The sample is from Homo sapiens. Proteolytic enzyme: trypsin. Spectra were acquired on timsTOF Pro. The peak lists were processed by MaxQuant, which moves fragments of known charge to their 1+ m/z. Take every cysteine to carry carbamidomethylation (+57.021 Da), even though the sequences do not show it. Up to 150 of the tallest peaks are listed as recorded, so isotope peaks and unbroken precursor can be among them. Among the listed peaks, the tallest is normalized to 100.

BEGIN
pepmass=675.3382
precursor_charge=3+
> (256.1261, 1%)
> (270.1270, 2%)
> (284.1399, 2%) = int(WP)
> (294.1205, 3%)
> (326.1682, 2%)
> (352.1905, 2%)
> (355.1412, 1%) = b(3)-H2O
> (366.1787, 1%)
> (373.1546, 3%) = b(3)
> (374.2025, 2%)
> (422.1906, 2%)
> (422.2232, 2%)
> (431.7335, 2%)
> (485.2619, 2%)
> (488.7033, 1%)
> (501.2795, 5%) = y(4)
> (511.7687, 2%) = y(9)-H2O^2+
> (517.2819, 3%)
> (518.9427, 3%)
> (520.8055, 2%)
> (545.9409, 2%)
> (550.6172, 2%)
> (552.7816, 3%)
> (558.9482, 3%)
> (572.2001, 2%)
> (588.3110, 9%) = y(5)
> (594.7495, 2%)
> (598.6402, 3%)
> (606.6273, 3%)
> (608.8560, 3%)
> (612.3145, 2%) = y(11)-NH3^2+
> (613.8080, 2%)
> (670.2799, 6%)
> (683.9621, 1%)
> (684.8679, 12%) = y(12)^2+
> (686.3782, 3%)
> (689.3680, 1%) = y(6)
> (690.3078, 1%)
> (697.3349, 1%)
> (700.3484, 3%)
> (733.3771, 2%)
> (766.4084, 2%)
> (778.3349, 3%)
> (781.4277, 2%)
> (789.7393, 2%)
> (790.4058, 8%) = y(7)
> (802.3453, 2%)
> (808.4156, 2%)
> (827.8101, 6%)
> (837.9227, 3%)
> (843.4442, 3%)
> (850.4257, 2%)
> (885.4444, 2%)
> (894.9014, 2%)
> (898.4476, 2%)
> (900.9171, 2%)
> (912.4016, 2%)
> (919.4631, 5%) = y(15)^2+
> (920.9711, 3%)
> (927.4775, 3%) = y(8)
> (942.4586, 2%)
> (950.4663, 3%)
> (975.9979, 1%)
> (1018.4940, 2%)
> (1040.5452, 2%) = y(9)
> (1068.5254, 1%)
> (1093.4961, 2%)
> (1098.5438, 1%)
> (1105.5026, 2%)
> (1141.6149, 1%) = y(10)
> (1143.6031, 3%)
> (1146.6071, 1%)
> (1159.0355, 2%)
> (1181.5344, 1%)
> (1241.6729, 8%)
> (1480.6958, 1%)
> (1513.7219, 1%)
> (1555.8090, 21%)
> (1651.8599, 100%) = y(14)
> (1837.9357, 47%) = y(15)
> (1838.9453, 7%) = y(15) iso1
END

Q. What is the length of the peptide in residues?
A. The peptide has 17 residues.

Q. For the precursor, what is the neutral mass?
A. Multiplying (m/z − 1.00728) by 3 gives a neutral mass of 2022.993 Da.

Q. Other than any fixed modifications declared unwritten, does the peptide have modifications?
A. No modifications to list.

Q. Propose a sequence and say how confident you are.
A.
1. GEWPWQVTLHTTSPTQR (0.99)

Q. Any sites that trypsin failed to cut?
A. No, none.

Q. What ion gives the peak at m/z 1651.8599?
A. m/z: 1651.8599 | Ion: y(14) | Description: the last 14 residues (PWQVTLHTTSPTQR), charge 1+

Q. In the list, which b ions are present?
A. b3.